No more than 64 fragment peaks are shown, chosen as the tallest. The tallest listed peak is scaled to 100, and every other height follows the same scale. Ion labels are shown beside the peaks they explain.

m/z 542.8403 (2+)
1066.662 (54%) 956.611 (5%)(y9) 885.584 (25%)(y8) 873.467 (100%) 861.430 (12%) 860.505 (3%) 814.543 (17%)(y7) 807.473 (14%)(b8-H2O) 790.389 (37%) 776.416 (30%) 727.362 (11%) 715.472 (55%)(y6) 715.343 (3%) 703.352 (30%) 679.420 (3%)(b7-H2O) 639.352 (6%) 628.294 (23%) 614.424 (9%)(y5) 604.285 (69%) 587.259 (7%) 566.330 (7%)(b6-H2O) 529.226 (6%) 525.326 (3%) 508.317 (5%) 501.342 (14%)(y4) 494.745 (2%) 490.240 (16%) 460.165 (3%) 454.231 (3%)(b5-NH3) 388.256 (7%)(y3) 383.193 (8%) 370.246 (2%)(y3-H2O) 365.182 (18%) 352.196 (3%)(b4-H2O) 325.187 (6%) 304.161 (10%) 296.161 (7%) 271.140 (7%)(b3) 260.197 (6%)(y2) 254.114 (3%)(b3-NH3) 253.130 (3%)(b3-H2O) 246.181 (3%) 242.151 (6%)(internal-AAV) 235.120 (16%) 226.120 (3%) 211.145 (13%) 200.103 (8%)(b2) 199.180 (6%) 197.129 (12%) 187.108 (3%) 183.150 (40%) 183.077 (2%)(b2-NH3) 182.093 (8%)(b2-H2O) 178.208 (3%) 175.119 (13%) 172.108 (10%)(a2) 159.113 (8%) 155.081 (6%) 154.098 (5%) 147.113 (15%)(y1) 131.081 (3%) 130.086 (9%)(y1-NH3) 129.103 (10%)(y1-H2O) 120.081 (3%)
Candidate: QAAVTLLQIK
Assignment confidence: 0.99
Calculated monoisotopic mass: 1083.6652 Da
Precursor error: +0.8 ppm
Cleavages seen: 9 of 9
Residues whose order the peaks leave open: none

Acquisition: Species in the dataset: Spodoptera frugiperda and Trichoplusia ni. Conditions of this sample: strain: High Five; material: cells; extract: tryptic peptides, high pH reversed-phase prefractionated; method: MaxQuant Andromeda peak list, HCD FTMS. Proteins were subjected to digestion with trypsin. Fragment m/z values are singly charged equivalents where a charge could be assigned, and as recorded otherwise.